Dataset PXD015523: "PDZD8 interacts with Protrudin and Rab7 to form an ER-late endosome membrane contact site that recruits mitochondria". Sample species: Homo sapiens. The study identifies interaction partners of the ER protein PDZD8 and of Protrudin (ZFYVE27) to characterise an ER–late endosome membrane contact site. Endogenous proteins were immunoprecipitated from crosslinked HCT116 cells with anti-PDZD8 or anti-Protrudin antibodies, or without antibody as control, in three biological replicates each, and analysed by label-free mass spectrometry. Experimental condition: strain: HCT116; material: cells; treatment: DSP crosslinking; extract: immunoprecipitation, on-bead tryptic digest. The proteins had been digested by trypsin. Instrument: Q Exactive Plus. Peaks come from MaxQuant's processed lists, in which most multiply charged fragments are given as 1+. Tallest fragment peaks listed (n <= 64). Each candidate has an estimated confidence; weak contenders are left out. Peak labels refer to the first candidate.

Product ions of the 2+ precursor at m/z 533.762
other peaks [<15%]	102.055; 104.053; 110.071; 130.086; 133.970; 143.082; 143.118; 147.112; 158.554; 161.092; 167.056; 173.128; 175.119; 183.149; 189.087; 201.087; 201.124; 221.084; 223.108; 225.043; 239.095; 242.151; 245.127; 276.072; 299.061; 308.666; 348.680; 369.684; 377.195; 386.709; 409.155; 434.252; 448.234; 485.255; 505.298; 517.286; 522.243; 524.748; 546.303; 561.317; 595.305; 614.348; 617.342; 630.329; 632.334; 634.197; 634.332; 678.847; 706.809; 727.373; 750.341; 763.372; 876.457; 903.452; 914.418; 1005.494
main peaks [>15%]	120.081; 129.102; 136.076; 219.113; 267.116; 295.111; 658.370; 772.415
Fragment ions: y(1) +R at 175.119; y(3) +MA at 377.195; y(4) +A at 448.234; y(5) +I at 561.317; y(6) +P at 658.370; y(7) +N at 772.415; y(7) 2+ at 386.709; y(8) +M at 903.452; b(2) +YM at 295.111; b(3) +N at 409.155; a(2) at 267.116; imm M at 104.053; imm Y at 136.076
Rank 1: YMNPIAMAR
Confidence in the match: high
Matched intensity: 52%
Bonds covered: 7 of 8
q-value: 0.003
Neutral mass: 1065.509 Da
Cleavage: one end was not made by the enzyme
Order taken from the database: M7-A8